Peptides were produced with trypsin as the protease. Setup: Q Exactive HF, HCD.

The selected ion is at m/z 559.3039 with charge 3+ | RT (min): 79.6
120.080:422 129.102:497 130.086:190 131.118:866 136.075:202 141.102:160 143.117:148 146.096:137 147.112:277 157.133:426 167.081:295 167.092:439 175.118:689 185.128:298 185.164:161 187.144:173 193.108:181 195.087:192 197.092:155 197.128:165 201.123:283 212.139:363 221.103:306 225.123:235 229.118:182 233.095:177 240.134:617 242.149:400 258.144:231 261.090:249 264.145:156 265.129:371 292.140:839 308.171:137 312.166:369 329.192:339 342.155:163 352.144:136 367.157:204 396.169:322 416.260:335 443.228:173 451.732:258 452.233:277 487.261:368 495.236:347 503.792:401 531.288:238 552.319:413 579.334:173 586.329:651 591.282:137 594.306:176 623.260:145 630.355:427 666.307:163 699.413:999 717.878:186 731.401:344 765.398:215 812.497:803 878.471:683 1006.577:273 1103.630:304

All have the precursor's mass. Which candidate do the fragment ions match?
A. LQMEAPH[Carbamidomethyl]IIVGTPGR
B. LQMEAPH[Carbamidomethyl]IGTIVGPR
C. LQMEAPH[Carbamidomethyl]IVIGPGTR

A = LQMEAPH[Carbamidomethyl]IIVGTPGR.

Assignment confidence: 0.90
Marked peaks: 175.118 = y1, 225.123 = b2-NH3, 240.134 = int(VGT-H2O), 242.149 = b2, 258.144 = int(VGT), 312.166 = y3-NH3, 329.192 = y3, 487.261 = y5, 503.792 = y9++, 552.319 = y10++, 586.329 = y6, 699.413 = y7, 717.878 = y13++, 812.497 = y8, 1006.577 = y9, 1103.630 = y10